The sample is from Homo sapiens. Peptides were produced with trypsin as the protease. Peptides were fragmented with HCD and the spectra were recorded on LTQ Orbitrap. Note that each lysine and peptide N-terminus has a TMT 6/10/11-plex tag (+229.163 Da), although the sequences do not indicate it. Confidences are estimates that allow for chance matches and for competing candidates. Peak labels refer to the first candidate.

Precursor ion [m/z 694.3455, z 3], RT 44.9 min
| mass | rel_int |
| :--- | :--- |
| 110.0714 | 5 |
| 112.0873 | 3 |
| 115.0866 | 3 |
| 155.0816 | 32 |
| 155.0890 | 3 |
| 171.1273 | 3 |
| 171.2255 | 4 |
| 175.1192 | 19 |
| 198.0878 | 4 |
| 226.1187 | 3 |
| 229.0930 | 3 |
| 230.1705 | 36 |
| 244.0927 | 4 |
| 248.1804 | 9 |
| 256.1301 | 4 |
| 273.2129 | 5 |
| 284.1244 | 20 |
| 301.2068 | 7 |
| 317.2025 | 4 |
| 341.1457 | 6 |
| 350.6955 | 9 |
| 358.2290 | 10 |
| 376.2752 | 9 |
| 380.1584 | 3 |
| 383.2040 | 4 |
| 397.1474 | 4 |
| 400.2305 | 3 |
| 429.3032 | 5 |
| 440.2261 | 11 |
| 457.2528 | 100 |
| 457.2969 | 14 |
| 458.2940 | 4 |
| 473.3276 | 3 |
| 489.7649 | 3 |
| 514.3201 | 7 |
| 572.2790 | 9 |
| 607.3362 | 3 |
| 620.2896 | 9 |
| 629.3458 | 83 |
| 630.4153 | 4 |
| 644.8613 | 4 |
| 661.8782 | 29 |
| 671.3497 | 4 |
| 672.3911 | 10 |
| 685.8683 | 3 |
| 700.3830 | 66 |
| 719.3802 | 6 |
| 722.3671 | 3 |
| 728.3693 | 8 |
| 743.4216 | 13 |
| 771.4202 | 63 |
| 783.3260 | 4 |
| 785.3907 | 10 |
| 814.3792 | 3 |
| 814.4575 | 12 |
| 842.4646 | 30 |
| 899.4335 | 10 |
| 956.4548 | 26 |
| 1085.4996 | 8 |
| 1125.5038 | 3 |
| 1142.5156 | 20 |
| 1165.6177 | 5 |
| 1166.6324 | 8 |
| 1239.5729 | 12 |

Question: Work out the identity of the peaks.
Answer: 112.0873 [immonium R-NH3], 155.0816 [internal PG], 175.1192 [y1], 226.1187 [internal PQ], 229.0930 [internal GGGG], 230.1705 [tag ion], 244.0927 [internal GDA], 273.2129 [a1], 284.1244 [internal PGE], 301.2068 [b1], 341.1457 [internal PGEG], 358.2290 [b2], 383.2040 [y3-NH3], 400.2305 [y3], 429.3032 [a3], 440.2261 [y4-NH3], 457.2528 [y4], 457.2969 [b3], 514.3201 [b4], 572.2790 [y5], 620.2896 [y14^2+], 629.3458 [b5], 671.3497 [y6], 672.3911 [a6], 700.3830 [b6], 728.3693 [y7], 743.4216 [a7], 771.4202 [b7], 785.3907 [y8], 814.4575 [a8], 842.4646 [b8], 899.4335 [y10], 956.4548 [y11], 1085.4996 [y12], 1142.5156 [y13], 1239.5729 [y14]

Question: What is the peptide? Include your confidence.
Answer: AGVGDAAAPGEGGGGGVDGPQR (0.99)

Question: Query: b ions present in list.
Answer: b1, b2, b3, b4, b5, b6, b7 and b8.

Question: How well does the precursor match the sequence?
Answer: Computed m/z 694.3452, giving +0.5 ppm error.

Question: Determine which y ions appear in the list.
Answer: y1, y3, y4, y5, y6, y7, y8, y10, y11, y12, y13 and y14.

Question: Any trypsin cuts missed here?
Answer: It has none.